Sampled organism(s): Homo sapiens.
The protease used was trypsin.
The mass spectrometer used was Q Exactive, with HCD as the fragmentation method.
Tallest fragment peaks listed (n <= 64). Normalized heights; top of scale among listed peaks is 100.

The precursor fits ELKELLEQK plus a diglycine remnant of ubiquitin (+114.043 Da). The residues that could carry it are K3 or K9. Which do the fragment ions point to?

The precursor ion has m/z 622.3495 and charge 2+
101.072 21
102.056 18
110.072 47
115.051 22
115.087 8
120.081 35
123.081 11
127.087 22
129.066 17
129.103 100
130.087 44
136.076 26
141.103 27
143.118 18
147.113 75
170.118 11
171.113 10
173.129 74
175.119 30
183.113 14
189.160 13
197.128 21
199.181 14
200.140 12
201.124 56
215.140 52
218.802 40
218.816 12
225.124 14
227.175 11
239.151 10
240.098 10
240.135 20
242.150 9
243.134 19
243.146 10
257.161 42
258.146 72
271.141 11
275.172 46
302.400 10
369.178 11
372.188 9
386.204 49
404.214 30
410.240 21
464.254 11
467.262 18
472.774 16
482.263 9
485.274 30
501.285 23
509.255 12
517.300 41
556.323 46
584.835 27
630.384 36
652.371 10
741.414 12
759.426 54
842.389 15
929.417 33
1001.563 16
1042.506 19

The site turns out to be K3: ELK[GG]ELLEQK. Supporting ion data: y1 at 147.113, y2 at 275.172 and y6 at 759.426. Fit: K3, not K9.

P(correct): 0.99
Peak identities:
m/z 101.07: imm. Q
m/z 102.06: a1
m/z 129.10: y1-H2O
m/z 130.09: y1-NH3
m/z 147.11: y1
m/z 215.14: a2
m/z 225.12: b2-H2O
m/z 243.13: b2
m/z 257.16: y2-H2O
m/z 258.15: y2-NH3
m/z 275.17: y2
m/z 386.20: y3-H2O
m/z 404.21: y3
m/z 467.26: b3-H2O
m/z 485.27: b3
m/z 501.29: y7++
m/z 517.30: y4
m/z 630.38: y5
m/z 741.41: y6-H2O
m/z 759.43: y6
m/z 1001.56: y7